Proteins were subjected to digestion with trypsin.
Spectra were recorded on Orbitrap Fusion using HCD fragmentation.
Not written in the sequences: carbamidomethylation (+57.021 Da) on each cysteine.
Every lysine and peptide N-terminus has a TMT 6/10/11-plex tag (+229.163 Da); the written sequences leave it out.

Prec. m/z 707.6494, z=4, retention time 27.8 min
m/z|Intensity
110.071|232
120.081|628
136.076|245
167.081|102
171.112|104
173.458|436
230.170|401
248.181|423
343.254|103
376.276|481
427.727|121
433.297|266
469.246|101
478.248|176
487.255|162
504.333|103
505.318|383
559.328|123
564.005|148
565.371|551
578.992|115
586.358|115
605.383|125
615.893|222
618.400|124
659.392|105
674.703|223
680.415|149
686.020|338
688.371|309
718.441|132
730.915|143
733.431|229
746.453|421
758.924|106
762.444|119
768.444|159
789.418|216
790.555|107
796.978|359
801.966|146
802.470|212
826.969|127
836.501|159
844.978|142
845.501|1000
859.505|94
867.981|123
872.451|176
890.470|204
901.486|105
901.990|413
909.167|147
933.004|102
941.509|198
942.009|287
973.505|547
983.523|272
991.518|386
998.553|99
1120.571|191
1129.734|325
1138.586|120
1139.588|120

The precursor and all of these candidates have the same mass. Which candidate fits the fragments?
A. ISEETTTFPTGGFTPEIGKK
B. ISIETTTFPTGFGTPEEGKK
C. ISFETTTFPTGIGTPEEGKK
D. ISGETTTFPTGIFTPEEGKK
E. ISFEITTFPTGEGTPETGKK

(A)
Matched b and y fragment ions: 16 for A, 3 for B, 4 for C, 3 for D and 3 for E.

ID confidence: high
Peaks accounted for: 376.276 = y1 | 790.555 = y3 | 1129.734 = y6 | 565.371 = y6^2 | 615.893 = y7^2 | 746.453 = y10^2 | 796.978 = y11^2 | 845.501 = y12^2 | 564.005 = y12^3 | 343.254 = b1 | 559.328 = b3 | 688.371 = b4 | 789.418 = b5 | 890.470 = b6 | 991.518 = b7 | 1138.586 = b8 | 836.501 = y12-18^2 | 872.451 = b6-18 | 973.505 = b7-18 | 1120.571 = b8-18 | 171.112 = internal IG | 120.081 = immonium F | 230.170 = tag ion | 1139.588 = b8 13C